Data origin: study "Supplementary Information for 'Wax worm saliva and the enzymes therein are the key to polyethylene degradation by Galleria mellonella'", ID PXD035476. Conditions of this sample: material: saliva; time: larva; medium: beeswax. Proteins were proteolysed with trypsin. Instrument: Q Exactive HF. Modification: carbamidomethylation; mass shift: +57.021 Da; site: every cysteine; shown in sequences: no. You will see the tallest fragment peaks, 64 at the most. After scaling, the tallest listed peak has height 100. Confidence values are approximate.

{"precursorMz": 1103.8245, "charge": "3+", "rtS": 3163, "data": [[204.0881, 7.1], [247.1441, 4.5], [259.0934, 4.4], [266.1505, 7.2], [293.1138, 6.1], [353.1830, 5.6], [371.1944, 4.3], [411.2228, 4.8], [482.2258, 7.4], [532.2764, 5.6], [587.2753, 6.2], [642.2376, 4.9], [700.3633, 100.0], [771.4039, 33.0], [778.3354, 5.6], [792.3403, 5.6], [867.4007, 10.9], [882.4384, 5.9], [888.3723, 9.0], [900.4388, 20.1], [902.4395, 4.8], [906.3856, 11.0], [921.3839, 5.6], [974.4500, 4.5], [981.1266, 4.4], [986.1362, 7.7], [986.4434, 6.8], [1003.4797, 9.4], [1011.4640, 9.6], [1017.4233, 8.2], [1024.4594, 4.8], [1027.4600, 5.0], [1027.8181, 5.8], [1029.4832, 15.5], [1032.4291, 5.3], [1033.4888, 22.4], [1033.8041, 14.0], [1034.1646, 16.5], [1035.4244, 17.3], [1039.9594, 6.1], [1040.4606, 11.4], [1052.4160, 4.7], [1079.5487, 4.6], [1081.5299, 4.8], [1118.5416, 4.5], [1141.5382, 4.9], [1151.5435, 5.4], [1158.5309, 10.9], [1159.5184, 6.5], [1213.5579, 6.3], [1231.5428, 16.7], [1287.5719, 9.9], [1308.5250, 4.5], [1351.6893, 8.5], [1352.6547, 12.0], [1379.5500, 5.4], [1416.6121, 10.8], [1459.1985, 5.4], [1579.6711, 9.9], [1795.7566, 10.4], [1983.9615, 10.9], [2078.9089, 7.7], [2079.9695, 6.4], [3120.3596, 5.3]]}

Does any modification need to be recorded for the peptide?
None.

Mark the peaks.
mz,ion
532.2764,y4
700.3633,y6 +PA
771.4039,y7 +A
900.4388,y8 +E
1029.4832,y9 +E
1158.5309,y10 +E
1287.5719,y11 +E
1416.6121,y12 +E
1579.6711,y13 +Y
1795.7566,y15 +SE
2078.9089,y18 +PSV
1039.9594,y18^2
247.1441,b2 +FV
778.3354,b7
906.3856,b9 +GA
1035.4244,b10 +E
1231.5428,b12 +PV
882.4384,y8-18
1011.4640,y9-18
888.3723,b9-18
1017.4233,b10-18
259.0934,internal EE
293.1138,internal EY
371.1944,internal PSVS
1040.4606,y18^2 M+1

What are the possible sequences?
FVETDGEGAEPVPSVSEYEEEEEAPARDEL
Confidence: 99%

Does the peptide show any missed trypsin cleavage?
The missed-cleavage count is 1, with no cut after R27.

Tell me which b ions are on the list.
b2, b7, b9, b10 and b12.